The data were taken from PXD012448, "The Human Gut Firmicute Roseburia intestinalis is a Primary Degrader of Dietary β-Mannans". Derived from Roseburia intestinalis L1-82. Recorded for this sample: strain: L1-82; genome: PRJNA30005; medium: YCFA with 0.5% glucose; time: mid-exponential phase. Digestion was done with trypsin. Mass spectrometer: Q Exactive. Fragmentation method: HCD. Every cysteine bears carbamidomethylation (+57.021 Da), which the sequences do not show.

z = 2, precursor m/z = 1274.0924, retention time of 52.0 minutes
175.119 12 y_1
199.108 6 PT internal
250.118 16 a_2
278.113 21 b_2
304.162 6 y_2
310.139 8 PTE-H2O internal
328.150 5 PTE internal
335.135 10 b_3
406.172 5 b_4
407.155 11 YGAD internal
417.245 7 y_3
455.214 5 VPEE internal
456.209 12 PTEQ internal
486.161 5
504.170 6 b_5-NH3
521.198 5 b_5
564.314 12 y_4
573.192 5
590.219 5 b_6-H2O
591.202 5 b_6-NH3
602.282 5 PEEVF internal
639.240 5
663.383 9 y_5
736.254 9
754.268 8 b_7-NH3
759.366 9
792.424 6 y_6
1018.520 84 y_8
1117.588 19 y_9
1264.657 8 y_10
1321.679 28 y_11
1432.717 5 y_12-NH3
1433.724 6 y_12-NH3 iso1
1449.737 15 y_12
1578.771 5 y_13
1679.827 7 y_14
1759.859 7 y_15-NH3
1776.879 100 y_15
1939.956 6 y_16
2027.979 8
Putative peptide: NYGADSYPTEQGFVPEEVFLER
How sure: almost certain
Formula: C115H163N27O39
Calculated mass: 2546.1601 Da
Matched intensity: 92%
Backbone bonds with an ion: 19 of 21
Precursor neutral mass: 2546.170 Da